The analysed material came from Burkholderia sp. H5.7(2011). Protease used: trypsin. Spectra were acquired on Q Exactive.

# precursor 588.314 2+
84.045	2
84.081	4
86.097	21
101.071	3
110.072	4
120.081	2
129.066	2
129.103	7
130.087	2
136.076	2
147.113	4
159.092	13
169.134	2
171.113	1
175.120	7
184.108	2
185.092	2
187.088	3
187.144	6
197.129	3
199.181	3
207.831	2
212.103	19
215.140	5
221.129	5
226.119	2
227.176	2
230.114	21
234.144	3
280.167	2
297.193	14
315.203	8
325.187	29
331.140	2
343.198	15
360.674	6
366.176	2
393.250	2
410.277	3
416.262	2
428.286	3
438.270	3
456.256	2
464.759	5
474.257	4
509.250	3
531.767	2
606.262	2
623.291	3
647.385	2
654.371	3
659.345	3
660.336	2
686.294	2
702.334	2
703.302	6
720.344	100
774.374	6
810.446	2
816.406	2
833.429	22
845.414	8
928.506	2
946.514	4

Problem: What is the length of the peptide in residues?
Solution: The peptide is 11 residues long.

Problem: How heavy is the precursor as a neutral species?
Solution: Mass (neutral) 1174.613 Da, computed as (m/z − 1.00728) × 2.

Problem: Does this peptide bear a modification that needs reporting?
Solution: No reportable modification.

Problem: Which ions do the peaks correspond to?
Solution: 86.097 (L/I immonium), 101.071 (a2), 129.066 (b2), 136.076 (Y immonium), 175.120 (y1), 187.144 (int(TI-CO)), 197.129 (int(TI-H2O)), 199.181 (int(II-CO)), 212.103 (b3-H2O), 215.140 (int(TI)), 227.176 (int(II)), 230.114 (b3), 315.203 (a4), 325.187 (b4-H2O), 343.198 (b4), 360.674 (y6 2+), 438.270 (b5-H2O), 509.250 (y4), 606.262 (y5-NH3), 623.291 (y5), 720.344 (y6), 816.406 (y7-NH3), 833.429 (y7), 946.514 (y8)

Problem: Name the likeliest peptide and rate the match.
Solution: GATIIPNGYNR [very high, 99%]